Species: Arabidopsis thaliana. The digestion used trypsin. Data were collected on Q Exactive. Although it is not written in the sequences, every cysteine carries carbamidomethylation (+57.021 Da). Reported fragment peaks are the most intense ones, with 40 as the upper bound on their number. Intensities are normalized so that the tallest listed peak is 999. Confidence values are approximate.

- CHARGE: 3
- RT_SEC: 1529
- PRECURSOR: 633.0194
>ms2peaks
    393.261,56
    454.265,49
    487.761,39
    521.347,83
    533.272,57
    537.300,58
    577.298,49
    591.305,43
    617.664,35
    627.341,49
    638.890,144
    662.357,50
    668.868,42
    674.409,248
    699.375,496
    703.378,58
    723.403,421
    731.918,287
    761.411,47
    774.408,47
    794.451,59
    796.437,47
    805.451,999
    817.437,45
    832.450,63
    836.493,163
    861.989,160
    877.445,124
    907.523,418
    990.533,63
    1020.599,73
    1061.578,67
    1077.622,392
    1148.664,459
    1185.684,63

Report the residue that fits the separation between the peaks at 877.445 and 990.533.
The residue mass of leucine or isoleucine (L/I) is 113.084, which matches the gap of 113.088.

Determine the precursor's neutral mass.
1896.036 Da, which is the difference m/z − 1.00728 multiplied by 3.

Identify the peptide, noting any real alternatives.
SSIFDAKAGIALSDKFVK (confidence 0.99)

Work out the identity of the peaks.
454.265 [y(8)^2] | 521.347 [y(4)] | 537.300 [y(15)^3] | 627.341 [precursor-17^3] | 638.890 [y(12)^2] | 674.409 [y(13)^2] | 723.403 [y(6)] | 731.918 [y(14)^2] | 796.437 [y(15)-18^2] | 805.451 [y(15)^2] | 817.437 [b(16)-18^2] | 836.493 [y(7)] | 861.989 [y(16)^2] | 877.445 [b(9)] | 907.523 [y(8)] | 990.533 [b(10)] | 1020.599 [y(9)] | 1061.578 [b(11)] | 1077.622 [y(10)] | 1148.664 [y(11)]